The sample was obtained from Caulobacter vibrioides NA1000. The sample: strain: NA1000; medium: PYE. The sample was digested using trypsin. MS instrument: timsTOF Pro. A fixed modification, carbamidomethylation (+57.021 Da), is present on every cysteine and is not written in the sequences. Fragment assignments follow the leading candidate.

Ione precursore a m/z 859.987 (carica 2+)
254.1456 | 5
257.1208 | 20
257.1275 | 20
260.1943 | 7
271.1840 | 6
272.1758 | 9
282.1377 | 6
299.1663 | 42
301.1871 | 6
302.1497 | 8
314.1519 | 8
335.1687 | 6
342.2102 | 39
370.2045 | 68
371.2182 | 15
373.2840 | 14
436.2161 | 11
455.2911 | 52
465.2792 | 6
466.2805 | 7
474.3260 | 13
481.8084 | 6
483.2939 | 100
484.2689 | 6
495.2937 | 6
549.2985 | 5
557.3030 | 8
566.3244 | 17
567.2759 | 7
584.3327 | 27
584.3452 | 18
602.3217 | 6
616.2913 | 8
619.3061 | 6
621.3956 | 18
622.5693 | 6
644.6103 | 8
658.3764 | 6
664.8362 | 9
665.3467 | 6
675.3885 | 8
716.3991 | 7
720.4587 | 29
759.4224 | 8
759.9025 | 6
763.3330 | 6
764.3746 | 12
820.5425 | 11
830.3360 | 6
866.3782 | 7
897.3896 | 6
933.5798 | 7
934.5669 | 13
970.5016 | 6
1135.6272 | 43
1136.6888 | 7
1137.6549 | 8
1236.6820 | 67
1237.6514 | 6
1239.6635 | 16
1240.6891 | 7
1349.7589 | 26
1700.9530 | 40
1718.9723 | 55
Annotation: {"y2 +IK": 260.1943, "y3 +L": 373.2840, "y4 +T": 474.3260, "y5 +F": 621.3956, "y6 +V": 720.4587, "y8 +NV": 933.5798, "y10 +SD": 1135.6272, "y11 +T": 1236.6820, "y12 +L": 1349.7589, "y12++": 675.3885, "b3 +LAN": 299.1663, "b4 +A": 370.2045, "b5 +L": 483.2939, "b6 +T": 584.3452, "y14-NH3++": 759.4224, "b5-H2O": 465.2792, "b6-H2O": 566.3244, "a4": 342.2102, "parent": 1718.9723}
Possible peptides:
1. LANALTSDNVVFTLIK [almost certain, 99%]
Elemental formula: C78H131N19O24
Matched intensity: 56%
Species: Caulobacter vibrioides
Termini: one end was not made by the enzyme
Stretches of unproven order: L1-N3, S7-D8, N9-V10, I15-K16